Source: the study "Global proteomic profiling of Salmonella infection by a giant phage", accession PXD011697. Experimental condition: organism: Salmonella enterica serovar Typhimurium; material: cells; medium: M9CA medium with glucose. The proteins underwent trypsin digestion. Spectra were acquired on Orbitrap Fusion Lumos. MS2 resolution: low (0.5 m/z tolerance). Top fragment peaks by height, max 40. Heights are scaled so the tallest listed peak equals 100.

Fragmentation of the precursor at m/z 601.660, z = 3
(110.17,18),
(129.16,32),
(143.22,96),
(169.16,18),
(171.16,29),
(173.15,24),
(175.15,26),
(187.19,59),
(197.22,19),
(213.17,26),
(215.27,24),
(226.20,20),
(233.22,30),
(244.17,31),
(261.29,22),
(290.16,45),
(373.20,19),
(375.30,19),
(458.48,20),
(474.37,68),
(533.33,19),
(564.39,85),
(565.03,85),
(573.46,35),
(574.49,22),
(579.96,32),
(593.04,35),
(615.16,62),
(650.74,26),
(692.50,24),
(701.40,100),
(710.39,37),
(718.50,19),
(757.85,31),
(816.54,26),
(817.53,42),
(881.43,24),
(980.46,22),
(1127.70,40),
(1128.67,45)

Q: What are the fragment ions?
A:
- b2, 143.22
- y1, 175.15
- b3, 290.16
- y3, 375.30
- y8^2, 458.48
- y4, 474.37
- y10^2, 564.39
- y5, 573.46
- y11^2, 615.16
- y12^2, 650.74
- y14^2, 757.85
- y7, 816.54
- y10, 1127.70

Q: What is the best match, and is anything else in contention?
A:
1) AAM(+15.99)LTATPDVDKVVLSR | 0.99

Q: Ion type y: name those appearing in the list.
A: y1, y3, y4, y5, y7, y8, y10, y11, y12 and y14.

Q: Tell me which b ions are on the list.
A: b2 and b3.

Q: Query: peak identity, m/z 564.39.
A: m/z 564.39: y10^2, the last 10 residues (PDVDKVVLSR), charge 2+.